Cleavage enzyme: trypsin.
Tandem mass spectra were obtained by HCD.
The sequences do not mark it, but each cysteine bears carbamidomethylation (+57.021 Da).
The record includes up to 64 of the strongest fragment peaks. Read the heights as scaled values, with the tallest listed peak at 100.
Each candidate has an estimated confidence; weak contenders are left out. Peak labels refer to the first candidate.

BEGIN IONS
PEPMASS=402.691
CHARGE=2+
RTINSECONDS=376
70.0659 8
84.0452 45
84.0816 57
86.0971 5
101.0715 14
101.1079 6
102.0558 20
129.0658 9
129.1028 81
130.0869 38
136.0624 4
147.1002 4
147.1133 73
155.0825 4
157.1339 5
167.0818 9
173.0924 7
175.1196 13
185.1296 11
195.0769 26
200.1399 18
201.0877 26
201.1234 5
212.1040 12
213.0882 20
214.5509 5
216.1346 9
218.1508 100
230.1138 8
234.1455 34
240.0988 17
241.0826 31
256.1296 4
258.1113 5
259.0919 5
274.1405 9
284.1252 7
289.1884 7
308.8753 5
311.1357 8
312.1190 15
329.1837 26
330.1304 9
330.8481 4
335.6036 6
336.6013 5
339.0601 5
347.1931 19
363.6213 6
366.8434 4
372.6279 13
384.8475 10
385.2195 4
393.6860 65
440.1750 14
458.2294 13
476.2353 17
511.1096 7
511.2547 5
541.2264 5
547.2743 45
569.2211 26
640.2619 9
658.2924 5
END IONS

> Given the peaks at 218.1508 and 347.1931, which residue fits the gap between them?
The separation is 129.0423, consistent with glutamate (E) at residue mass 129.0426.

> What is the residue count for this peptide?
Peptide length = 7 residues.

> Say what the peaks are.
* 84.0452 = Imm-E-18
* 84.0816 = Imm-K-17
* 101.0715 = a1
* 101.1079 = Imm-K
* 102.0558 = Imm-E
* 129.1028 = y1-18
* 130.0869 = y1-17
* 147.1133 = y1
* 173.0924 = internal-EA-28
* 200.1399 = y2-18
* 201.0877 = internal-EA
* 201.1234 = y2-17
* 218.1508 = y2
* 230.1138 = a2
* 240.0988 = b2-18
* 241.0826 = b2-17
* 258.1113 = b2
* 259.0919 = internal-EE
* 274.1405 = y5^2+
* 311.1357 = b3-18
* 312.1190 = b3-17
* 329.1837 = y3-18
* 330.1304 = internal-EAE
* 347.1931 = y3
* 393.6860 = p-18^2+
* 440.1750 = b4-18
* 458.2294 = y4-18
* 476.2353 = y4
* 547.2743 = y5
* 569.2211 = b5-18
* 640.2619 = b6-18

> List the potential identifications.
QEAEEAK
Conf.: confident